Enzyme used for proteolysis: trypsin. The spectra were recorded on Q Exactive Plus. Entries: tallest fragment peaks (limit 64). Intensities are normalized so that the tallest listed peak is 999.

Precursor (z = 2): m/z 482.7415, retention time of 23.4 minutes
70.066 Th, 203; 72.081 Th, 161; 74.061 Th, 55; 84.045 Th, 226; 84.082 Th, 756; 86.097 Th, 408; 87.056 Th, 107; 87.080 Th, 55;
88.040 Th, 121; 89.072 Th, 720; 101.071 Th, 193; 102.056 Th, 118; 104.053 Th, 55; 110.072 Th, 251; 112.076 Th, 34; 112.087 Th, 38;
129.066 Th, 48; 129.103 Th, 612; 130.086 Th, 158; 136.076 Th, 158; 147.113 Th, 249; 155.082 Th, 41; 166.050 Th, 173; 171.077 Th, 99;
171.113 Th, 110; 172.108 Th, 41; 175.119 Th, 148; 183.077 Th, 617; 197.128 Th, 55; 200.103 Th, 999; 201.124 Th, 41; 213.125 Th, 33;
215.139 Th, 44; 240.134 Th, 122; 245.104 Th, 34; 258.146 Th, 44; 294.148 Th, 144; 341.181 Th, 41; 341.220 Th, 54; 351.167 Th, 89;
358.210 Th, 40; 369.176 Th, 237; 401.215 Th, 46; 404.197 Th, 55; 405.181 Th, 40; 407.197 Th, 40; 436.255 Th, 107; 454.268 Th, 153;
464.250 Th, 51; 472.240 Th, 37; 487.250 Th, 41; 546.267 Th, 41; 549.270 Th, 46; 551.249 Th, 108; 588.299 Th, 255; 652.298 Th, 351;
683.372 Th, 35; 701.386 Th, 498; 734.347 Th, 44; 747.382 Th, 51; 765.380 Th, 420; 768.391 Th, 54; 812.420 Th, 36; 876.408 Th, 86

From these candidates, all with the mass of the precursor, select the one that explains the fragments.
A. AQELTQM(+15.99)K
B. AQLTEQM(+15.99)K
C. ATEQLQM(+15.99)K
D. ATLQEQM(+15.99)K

Option B. Counting the matched b and y ions gives 4 for A, 6 for B, 2 for C and 3 for D.

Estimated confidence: 99%
Marked peaks: imm(T) = 74.061, imm(E-H2O) = 84.045, imm(K-NH3) = 84.082, imm(L/I) = 86.097, imm(Q) = 101.071, imm(E) = 102.056, imm(M) = 104.053, y1-H2O = 129.103, y1-NH3 = 130.086, y1 = 147.113, a2 = 172.108, b2-NH3 = 183.077, b2 = 200.103, y2 = 294.148, y3-CH4SO = 358.210, y3-H2O = 404.197, y3-NH3 = 405.181, internal-QLTE = 472.240, y4-CH4SO = 487.250, y4 = 551.249, y5-CH4SO = 588.299, y5 = 652.298, y6-CH4SO = 701.386, y6 = 765.380, y7-NH3 = 876.408